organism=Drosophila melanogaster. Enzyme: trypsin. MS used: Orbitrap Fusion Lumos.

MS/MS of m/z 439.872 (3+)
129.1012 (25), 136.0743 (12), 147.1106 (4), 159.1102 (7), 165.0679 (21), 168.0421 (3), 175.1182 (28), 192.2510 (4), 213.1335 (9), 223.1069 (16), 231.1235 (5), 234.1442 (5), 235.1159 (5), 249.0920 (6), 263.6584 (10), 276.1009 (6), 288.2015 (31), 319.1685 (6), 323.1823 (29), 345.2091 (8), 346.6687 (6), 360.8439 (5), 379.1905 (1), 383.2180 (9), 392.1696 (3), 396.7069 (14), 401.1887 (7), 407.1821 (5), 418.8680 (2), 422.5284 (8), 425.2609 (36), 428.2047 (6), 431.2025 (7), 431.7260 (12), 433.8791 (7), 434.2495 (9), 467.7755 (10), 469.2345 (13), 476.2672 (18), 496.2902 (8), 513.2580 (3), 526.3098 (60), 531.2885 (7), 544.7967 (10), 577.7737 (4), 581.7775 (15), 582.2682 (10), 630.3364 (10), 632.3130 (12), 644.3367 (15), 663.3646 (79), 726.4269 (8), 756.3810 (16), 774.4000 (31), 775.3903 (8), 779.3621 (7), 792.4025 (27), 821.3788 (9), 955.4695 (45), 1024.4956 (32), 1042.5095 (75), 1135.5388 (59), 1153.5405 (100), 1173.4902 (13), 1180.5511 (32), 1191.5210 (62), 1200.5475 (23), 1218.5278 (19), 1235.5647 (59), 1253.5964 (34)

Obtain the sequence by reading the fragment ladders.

Precursor m/z = 439.872, charge = 3+, neutral mass = 1316.594 Da.

y series | from C-terminus | start H2O + H+ (19.018):
y1 175.1182: +156.1004 = R
y2 288.2015: +113.0833 = L/I
y3 425.2609: +137.0594 = H
y4 526.3098: +101.0489 = T
y5 663.3646: +137.0548 = H
y6 792.4025: +129.0379 = E
y7 955.4695: +163.0670 = Y
y8 1042.5095: +87.0400 = S
Delta (MH+ - last y): 275.09 = a gap (could be M(+15.99) + Q, in either order)

What the steps support is {275.09}SYEHTHLR; they leave the rest open. L stands for leucine or isoleucine, which have the same mass.

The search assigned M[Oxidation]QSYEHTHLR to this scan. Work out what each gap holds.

- M[Oxidation]Q: calculated 275.094, observed 275.09
Its calculated mass is 1316.593 Da, and the precursor gives 1316.594.

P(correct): 99%
Peak identities: 175.12 is y1; 288.20 is y2; 425.26 is y3; 213.13 is y3++; 526.31 is y4; 263.66 is y4++; 663.36 is y5; 792.40 is y6; 396.71 is y6++; 955.47 is y7; 1042.51 is y8; 276.10 is b2; 323.18 is y5-H2O++; 774.40 is y6-H2O; 775.39 is y6-NH3; 469.23 is y7-H2O++; 1024.50 is y8-H2O; 1153.54 is y9-NH3; 136.07 is Imm-Y